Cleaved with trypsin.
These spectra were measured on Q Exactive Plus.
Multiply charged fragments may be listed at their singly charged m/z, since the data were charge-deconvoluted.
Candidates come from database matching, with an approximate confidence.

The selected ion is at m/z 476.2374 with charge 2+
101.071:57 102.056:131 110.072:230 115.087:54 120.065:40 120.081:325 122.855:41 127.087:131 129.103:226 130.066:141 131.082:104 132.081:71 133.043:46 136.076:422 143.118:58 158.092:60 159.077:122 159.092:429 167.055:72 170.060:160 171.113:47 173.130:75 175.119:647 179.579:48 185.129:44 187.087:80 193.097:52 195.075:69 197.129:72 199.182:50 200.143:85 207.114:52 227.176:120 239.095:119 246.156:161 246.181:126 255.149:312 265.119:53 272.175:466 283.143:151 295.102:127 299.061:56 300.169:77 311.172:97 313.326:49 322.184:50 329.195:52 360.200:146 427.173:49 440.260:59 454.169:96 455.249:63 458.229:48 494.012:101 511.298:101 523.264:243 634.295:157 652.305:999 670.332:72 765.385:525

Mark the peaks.
Q immonium (101.071); E immonium (102.056); Y immonium (136.076); y1-NH3 (158.092); W immonium (159.092); y1 (175.119); a2 (272.175); b2 (300.169); y3 (360.200); y4 (523.264); y5-H2O (634.295); y5 (652.305); y6 (765.385)

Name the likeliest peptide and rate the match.
WLEYGQR
Confidence: 0.99

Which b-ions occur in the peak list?
b2.

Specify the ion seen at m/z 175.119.
m/z 175.119: y1, the last residue (R), charge 1+.